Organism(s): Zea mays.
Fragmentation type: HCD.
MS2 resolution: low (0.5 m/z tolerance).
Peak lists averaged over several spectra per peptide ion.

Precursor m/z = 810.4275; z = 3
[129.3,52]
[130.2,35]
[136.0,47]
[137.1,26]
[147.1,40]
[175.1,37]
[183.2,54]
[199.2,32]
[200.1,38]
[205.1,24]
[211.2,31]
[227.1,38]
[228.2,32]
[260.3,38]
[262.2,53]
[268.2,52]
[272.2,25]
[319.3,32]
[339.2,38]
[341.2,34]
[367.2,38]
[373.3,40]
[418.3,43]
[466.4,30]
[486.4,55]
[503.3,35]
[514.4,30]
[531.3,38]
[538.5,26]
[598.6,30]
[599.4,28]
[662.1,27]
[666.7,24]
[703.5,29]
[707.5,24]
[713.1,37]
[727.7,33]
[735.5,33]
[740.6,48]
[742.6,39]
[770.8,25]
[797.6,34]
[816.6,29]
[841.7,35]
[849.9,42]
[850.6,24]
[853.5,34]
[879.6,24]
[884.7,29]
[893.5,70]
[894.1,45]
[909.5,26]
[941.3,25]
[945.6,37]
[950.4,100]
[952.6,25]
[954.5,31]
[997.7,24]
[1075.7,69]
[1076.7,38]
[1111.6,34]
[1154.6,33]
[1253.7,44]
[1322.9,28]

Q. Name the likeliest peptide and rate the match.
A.
1. VGFNILSGTSMSC[+57.0215]PHVAGVAALIK (prob. 99%)

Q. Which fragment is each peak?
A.
mz,ion
147.1,y_1+
260.3,y_2+
373.3,y_3+
418.3,b_4+
514.4,b_5-NH3+ or y_15+++
531.3,b_5+
538.5,y_11++
662.1,y_13++
703.5,a_7+
727.7,y_14++
742.6,y_8+
770.8,y_15++
841.7,y_9+
849.9,y_17++
884.7,y_18-H2O++
893.5,y_18++
941.3,y_19-H2O++
950.4,y_19++
997.7,y_20-H2O++
1075.7,y_11+
1076.7,y_11+ isotope
1322.9,y_13+

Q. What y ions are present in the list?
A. y1, y2, y3, y8, y9, y11, y13, y14, y15, y17, y18 and y19.

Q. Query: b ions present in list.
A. b4 and b5.

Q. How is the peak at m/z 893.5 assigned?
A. The ion observed at m/z 893.5 is y_18++. It represents the last 18 residues (SGTSMSCPHVAGVAALIK), charge 2+.